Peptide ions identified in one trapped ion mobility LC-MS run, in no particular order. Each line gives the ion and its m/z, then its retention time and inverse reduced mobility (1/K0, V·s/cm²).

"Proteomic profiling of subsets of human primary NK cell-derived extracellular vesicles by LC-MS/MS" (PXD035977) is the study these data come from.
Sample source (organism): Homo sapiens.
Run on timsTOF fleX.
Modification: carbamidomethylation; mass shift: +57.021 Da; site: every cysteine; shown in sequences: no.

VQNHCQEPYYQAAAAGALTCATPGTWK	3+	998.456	30.1	1.212
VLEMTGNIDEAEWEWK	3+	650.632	41.0	0.896
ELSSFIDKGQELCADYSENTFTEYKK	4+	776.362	33.5	1.021
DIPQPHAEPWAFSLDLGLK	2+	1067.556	49.4	1.234
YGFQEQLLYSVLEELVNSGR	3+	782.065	65.1	1.046
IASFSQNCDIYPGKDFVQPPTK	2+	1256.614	29.5	1.275
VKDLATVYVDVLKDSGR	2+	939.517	28.0	1.215
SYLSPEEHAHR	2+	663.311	8.1	0.961
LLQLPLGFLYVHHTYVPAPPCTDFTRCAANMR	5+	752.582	46.5	1.047
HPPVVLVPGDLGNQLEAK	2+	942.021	31.2	1.180
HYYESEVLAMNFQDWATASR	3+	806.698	41.5	1.005
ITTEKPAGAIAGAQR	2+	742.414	10.2	1.030
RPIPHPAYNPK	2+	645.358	8.3	0.986
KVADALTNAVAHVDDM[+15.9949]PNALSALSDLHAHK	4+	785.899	34.1	1.051
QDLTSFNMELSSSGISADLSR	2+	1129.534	43.6	1.254
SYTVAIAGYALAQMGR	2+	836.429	42.0	1.196
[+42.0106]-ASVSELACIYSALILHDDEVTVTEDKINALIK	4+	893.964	63.4	1.109
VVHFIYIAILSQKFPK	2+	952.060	41.0	1.232
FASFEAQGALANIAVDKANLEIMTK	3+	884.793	44.8	1.015
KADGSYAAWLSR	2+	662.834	19.9	0.969
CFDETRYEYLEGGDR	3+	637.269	21.8	0.870
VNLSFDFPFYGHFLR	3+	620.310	51.3	0.897
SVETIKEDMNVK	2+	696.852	13.8	1.019
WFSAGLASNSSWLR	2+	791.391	39.9	1.056
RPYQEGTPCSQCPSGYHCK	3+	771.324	8.4	0.919
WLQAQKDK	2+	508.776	7.7	0.858
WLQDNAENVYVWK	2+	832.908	34.1	1.088
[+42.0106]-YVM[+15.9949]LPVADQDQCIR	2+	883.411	36.5	1.095
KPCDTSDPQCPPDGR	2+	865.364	7.9	1.047
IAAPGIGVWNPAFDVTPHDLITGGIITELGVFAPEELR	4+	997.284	64.4	1.191
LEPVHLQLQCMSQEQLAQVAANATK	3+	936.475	39.0	1.158
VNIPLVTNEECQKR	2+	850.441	20.7	1.125
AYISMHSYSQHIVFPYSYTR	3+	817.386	30.0	1.018
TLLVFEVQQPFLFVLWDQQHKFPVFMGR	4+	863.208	61.0	1.040
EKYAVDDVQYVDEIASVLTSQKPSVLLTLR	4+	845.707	57.6	1.091
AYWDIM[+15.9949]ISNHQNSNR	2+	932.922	22.2	1.144
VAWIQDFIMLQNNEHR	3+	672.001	44.5	0.921
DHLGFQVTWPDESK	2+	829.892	34.0	1.088
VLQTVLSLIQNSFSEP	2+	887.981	62.1	1.186
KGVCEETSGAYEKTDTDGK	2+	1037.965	8.3	1.152
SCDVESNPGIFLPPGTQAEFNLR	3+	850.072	45.4	1.083
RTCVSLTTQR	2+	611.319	8.5	0.942
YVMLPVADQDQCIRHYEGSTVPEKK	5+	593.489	22.8	0.879
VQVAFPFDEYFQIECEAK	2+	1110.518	53.7	1.266